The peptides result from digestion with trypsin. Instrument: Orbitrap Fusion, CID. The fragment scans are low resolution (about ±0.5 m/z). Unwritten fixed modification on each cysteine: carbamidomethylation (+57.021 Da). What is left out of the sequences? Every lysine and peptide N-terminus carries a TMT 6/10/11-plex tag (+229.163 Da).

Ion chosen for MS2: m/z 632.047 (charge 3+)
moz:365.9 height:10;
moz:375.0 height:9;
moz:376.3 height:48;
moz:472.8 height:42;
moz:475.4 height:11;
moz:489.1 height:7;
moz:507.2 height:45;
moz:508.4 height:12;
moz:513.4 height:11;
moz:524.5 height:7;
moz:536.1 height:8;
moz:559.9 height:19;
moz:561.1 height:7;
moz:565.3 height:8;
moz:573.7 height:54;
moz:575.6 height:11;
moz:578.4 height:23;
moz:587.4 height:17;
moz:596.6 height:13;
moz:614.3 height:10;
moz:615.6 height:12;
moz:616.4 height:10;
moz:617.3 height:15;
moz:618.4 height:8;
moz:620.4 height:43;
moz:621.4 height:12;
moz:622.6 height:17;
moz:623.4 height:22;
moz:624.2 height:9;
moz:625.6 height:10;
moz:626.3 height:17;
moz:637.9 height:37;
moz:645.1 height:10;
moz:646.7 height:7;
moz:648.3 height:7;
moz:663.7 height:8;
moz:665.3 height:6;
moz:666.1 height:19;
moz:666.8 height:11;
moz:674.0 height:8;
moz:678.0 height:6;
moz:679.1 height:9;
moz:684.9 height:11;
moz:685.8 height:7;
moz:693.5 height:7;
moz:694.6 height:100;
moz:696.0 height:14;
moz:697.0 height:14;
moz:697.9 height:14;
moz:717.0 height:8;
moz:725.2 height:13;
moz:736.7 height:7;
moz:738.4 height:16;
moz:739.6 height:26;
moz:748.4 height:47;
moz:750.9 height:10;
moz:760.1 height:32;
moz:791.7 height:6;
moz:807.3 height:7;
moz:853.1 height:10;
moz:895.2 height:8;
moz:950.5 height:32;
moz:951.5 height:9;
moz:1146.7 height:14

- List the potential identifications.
  GLLPEPNPVQIMK 0.99

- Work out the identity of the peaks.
  * 694.6 = b11 2+
* 573.7 = b9 2+
* 376.3 = y1
* 748.4 = y4
* 507.2 = y2
* 620.4 = y3
* 472.8 = y6 2+
* 637.9 = b10 2+
* 950.5 = b7
* 760.1 = b12 2+
* 578.4 = y8 2+
* 626.3 = parent-H2O 3+
* 1146.7 = b9
* 621.4 = y3 13C
* 508.4 = y2 13C
* 513.4 = b3
* 750.9 = b12-H2O 2+
* 375.0 = y4 2+
* 951.5 = b7 13C
* 524.5 = b8 2+